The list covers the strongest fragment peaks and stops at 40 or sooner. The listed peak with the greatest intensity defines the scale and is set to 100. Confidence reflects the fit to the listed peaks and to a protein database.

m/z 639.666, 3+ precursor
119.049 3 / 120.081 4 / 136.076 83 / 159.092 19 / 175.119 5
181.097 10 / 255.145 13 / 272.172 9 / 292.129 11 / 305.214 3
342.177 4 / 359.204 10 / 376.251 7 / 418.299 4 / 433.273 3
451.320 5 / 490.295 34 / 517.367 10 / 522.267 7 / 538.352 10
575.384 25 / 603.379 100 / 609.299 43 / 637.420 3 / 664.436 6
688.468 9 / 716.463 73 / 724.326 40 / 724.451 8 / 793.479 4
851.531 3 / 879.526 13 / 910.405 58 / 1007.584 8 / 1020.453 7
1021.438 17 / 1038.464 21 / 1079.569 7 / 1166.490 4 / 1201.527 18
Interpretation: (tmtpro)-AGGLIYQWDSYSPR
Certainty: high
Monoisotopic mass: 1915.9753 Da
Precursor neutral mass: 1915.976 Da
Residues the ladder does not order: none
Ion assignments: 603.38: b4, 136.08: imm Y, 716.46: b5, 910.41: y7, 609.30: y5, 724.33: y6, 490.30: b3, 575.38: a4, 1038.46: y8, 159.09: imm W, 1201.53: y9, 1021.44: y8-NH3, 255.15: y2-NH3, 879.53: b6, 292.13: YQ internal, 359.20: y3, 688.47: a5, 272.17: y2, 1007.58: b7, 522.27: y4, 1020.45: y8-H2O, 376.25: b1, 175.12: y1, 342.18: y3-NH3, 433.27: b2, 851.53: a6, 305.21: intact tag

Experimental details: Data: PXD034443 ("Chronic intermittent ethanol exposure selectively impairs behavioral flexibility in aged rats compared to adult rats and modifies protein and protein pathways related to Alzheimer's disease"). The sample comes from Rattus norvegicus. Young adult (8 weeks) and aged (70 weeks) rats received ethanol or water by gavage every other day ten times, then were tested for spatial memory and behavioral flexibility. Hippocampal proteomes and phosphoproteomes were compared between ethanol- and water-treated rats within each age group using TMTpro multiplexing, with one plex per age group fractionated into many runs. Digested with trypsin. The experiment used Q Exactive HF as its mass spectrometer.